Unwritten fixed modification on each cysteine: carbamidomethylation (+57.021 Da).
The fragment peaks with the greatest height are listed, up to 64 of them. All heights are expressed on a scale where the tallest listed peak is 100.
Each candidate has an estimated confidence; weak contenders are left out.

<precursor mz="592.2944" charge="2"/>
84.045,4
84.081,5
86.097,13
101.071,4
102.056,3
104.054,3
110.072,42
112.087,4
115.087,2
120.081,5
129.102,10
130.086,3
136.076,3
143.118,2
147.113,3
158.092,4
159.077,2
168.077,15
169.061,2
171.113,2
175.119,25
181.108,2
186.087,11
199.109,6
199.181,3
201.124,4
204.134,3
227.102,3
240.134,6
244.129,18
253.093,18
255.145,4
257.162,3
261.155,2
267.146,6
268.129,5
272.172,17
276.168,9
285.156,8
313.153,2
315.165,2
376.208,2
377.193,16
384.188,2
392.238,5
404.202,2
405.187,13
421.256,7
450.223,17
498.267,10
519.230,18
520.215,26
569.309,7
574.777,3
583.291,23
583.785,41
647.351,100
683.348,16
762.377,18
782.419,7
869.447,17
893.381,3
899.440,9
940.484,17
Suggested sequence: QGVHDPEFVR
Confidence: very high
Chemical formula: C52H78N16O16 | Monoisotopic mass: 1182.5782 Da | Share of listed intensity explained: 67% | Cleavages seen: 6 of 9 | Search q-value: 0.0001 | Protein match: Myo-inositol-1-phosphate synthase (MXAN_0452, Q1DF51) | Location: 118-127 | Protein's organism: Myxococcus xanthus | Neutral mass: 1182.574 Da | Stretches of unproven order: Q1-G2, P6-E7, F8-V9
Explained peaks: 175.119 [y1 +R], 421.256 [y3 +FV], 647.351 [y5 +PE], 762.377 [y6 +D], 899.440 [y7 +H], 450.223 [y7 2+], 186.087 [b2 +QG], 285.156 [b3 +V], 168.077 [b2-H2O], 169.061 [b2-NH3], 267.146 [b3-H2O], 268.129 [b3-NH3], 404.202 [b4-H2O], 405.187 [b4-NH3], 519.230 [b5-H2O], 520.215 [b5-NH3], 893.381 [b8-NH3], 101.071 [a1], 158.092 [a2], 257.162 [a3], 583.291 [precursor-H2O 2+], 583.785 [precursor-NH3 2+], 199.109 [internal PE-CO], 227.102 [internal PE], 253.093 [internal HD], 84.045 [E-H2O immonium], 102.056 [E immonium], 110.072 [H immonium], 112.087 [R-NH3 immonium], 120.081 [F immonium]

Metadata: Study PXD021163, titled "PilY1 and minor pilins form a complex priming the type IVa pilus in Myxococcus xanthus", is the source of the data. The sample was taken from Myxococcus xanthus DK 1622. The sample: strain: DK1622 derivative. Cleavage enzyme: trypsin. The mass spectrometer was Q Exactive.